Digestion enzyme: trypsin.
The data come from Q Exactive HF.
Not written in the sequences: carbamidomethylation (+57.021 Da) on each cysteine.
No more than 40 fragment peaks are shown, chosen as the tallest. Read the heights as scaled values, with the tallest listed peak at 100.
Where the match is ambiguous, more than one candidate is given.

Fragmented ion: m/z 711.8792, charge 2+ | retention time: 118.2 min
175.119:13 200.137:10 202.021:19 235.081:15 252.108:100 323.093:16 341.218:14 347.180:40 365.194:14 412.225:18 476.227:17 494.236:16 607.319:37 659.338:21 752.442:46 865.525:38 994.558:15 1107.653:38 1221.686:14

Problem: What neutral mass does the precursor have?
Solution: Taking the proton mass 1.00728 off the m/z and then multiplying by 2 gives 1421.744 Da.

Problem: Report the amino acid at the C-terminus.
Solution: R, that is, arginine.

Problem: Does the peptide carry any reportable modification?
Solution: Reportable modification: yes; oxidation on M12.

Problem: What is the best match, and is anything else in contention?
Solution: HNIEIAGLVPGM[Oxidation]R
Est. probability: 0.98

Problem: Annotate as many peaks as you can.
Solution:
175.119  y1
235.081  b2-17
252.108  b2
341.218  internal AGLV
347.180  b3-18
365.194  b3
476.227  y4
494.236  b4
607.319  b5
752.442  y8-64
865.525  y9-64
1107.653  y11-64
1221.686  y12-64

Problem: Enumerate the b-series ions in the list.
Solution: b2, b3, b4 and b5.

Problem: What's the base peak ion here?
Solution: The identity of the m/z 252.108 peak is b2: the first 2 residues (HN), charge 1+.

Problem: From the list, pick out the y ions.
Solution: y1 and y4.